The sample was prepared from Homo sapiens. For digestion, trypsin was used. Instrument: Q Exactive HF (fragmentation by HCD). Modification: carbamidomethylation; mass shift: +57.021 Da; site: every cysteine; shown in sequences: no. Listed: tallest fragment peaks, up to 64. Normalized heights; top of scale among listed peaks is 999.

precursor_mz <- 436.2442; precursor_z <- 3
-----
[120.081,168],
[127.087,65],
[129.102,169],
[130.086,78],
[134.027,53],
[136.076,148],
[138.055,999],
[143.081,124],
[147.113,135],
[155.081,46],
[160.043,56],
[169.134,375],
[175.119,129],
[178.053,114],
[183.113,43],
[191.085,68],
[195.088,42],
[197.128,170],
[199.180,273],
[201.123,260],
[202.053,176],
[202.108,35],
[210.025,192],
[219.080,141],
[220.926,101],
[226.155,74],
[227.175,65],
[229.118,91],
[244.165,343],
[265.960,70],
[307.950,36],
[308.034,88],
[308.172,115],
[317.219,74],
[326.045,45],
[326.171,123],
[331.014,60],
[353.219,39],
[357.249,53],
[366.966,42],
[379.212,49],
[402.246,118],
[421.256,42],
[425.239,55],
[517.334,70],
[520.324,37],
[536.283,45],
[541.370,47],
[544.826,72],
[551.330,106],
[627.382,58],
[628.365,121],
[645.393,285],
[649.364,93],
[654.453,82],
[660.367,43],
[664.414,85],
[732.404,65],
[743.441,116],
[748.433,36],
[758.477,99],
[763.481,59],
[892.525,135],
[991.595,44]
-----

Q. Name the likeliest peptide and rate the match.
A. AM[Oxidation]PVEVLGHLPK
Conf.: very high
Not ruled out: none

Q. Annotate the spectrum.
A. 147.113 = y1, 244.165 = y2, 357.249 = y3, 551.330 = y5, 664.414 = y6, 763.481 = y7, 892.525 = y8, 991.595 = y9, 544.826 = y10^2, 219.080 = b2, 129.102 = y1-H2O, 130.086 = y1-NH3, 226.155 = y2-H2O, 155.081 = b2-CH4SO, 191.085 = a2
Apparently also in the isolation window: LLQSLGLK (2+, m/z 436.28): 227.175 = b2, 317.219 = y3, 517.334 = y5, 645.393 = y6, 758.477 = y7